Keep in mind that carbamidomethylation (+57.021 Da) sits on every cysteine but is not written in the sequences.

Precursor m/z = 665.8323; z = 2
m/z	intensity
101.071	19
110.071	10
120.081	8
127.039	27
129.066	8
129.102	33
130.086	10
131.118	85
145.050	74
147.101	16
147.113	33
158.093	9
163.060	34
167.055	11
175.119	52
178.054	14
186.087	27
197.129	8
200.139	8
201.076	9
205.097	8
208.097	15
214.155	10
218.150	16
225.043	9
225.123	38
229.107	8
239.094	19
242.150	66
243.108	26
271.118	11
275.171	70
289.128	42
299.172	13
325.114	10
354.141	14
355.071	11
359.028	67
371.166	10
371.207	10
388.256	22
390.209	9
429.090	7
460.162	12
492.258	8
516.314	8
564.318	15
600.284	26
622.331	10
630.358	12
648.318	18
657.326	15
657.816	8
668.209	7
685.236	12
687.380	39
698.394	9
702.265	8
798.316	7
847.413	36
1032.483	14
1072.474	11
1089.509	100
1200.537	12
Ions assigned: Imm-Q (101.071), y1-H2O+ (129.102), y1-NH3+ (130.086), y1+ (147.113), y2-H2O+ (200.139), a2+ (214.155), y2+ (218.150), b2-NH3+ (225.123), b2+ (242.150), internal-QGG (243.108), y3+ (275.171), b3+ (299.172), internal-QGGQ (371.166), y4+ (388.256), internal-QCGN (460.162), y5+ (516.314), y6+ (630.358), y7+ (687.380), b8-NH3+ (798.316), y8+ (847.413), y10+ (1032.483), y11+ (1089.509), y12-NH3+ (1200.537)
Proposed sequence: IQGGQCGNQIGAK [99%]
PTMs: only the fixed ones
Precursor mass error: +3.1 ppm
Matched intensity: 44%
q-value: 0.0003
Source protein: Tubulin beta-1/beta-2 chain (TUBB1, P04690)
Taxon: Chlamydomonas reinhardtii
Observed mass: 1329.650 Da
Cleavage: one end was not made by the enzyme

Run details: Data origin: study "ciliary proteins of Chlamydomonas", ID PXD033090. The sample is from Chlamydomonas reinhardtii. Proteins were subjected to digestion with trypsin. Mass spectrometer Q Exactive HF, fragmentation HCD.